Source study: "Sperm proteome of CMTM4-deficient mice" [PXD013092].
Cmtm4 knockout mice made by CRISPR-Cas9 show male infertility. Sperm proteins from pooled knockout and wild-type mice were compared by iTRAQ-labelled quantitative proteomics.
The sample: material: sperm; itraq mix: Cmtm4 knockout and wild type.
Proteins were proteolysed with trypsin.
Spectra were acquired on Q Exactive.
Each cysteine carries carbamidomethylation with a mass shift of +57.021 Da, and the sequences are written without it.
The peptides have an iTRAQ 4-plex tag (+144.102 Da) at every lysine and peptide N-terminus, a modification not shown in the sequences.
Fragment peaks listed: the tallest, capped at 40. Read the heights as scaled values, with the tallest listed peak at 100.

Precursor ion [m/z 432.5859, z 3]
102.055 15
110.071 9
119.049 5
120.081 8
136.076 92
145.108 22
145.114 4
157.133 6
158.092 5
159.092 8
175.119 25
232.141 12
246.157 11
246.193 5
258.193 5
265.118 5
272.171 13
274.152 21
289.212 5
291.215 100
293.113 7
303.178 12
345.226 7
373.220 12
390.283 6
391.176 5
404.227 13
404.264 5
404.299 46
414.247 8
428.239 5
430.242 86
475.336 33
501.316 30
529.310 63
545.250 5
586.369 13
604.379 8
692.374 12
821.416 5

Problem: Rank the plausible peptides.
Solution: EVGVYEALK [very strong, 99%]

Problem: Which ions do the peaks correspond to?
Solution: 102.055 Imm-E | 136.076 Imm-Y | 145.108 whole tag | 246.157 a1 | 265.118 internal YE-CO | 274.152 b1 | 291.215 y1 | 293.113 internal YE | 345.226 a2 | 373.220 b2 | 404.299 y2 | 430.242 b3 | 475.336 y3 | 501.316 a4 | 529.310 b4 | 586.369 y4-H2O | 604.379 y4 | 692.374 b5 | 821.416 b6

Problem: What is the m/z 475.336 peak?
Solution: The peak at m/z 475.336 is assigned to y3, which represents the last 3 residues (ALK), charge 1+.

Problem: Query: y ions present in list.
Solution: y1, y2, y3 and y4.